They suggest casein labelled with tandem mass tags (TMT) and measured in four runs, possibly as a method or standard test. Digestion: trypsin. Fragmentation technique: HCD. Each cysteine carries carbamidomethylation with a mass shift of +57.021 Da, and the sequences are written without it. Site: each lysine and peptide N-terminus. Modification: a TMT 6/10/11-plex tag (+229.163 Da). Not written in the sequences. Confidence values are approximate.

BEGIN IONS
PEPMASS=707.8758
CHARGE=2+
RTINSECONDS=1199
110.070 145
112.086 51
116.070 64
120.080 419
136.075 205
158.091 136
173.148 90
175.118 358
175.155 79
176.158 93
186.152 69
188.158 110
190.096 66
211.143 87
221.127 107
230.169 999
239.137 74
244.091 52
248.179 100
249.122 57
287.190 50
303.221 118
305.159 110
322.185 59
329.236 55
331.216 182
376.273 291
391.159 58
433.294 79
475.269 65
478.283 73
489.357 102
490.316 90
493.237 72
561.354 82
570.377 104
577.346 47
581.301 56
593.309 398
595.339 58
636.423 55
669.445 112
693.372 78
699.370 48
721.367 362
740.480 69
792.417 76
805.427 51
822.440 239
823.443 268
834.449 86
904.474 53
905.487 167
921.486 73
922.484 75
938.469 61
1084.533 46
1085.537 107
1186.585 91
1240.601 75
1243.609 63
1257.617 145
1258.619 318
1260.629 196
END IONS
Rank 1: TFDQISATFR
How sure: 0.99
Could also be: none
Molecular formula: C61[13C]4H100N15[15N]O19; Monoisotopic mass: 1413.7455 Da; Intensity explained: 47%; Backbone bonds with an ion: 8 of 9; Residues the ladder does not order: A7-T8
Labelled peaks: 175.118: y1 | 322.185: y2 | 581.301: y5 | 822.440: y7 | 1084.533: y9 | 331.216: b1 | 478.283: b2 | 593.309: b3 | 721.367: b4 | 834.449: b5 | 921.486: b6 | 158.091: y1-NH3 | 305.159: y2-NH3 | 303.221: a1 | 693.372: a4 | 391.159: int FDQ | 112.086: imm. R-NH3 | 120.080: imm. F | 230.169: intact tag | 922.484: b6 13C